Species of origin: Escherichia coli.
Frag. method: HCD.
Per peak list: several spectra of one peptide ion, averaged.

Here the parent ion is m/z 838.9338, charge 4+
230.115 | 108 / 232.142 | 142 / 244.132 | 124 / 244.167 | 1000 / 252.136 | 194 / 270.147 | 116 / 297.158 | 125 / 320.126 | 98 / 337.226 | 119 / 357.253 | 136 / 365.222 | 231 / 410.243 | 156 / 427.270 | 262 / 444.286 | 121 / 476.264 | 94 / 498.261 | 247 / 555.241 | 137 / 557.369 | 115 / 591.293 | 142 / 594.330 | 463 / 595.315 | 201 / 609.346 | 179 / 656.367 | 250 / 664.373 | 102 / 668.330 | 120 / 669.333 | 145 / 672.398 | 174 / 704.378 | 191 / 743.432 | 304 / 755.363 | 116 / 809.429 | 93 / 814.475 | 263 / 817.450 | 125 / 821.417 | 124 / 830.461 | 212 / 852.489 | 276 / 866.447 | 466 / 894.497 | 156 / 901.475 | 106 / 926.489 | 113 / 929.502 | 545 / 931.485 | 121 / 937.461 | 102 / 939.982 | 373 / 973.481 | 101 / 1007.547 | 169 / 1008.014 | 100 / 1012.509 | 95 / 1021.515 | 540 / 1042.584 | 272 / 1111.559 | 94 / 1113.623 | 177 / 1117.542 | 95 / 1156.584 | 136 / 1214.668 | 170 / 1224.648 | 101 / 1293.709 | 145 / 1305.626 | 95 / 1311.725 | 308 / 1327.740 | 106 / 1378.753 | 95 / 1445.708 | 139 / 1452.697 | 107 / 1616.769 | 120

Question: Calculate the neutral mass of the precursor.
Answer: 3351.706 Da; that is (m/z − 1.00728) times 4.

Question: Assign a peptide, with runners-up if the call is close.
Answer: GKLQPGNYDKLISAMDFYPTALDAADISIPK (confidence 99%)

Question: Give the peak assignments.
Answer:
mz,ion
244.17,y2 +PK
357.25,y3 +I
444.29,y4 +S
557.37,y5 +I
672.40,y6 +D
743.43,y7 +A
814.48,y8 +A
929.50,y9 +D
1042.58,y10 +L
1113.62,y11 +A
1311.73,y13 +PT
656.37,y13++
427.27,b4
973.48,b9
1214.67,b11 +KL
1327.74,b12 +I
664.37,b12++
866.45,b16++
939.98,b17++ +F
1021.52,b18++ +Y
1293.71,y13-H2O
410.24,b4-NH3
1012.51,b18-H2O++
1111.56,b20-H2O++
244.13,DK internal
252.14,PTA-H2O internal
270.15,PTA internal
498.26,PTALD internal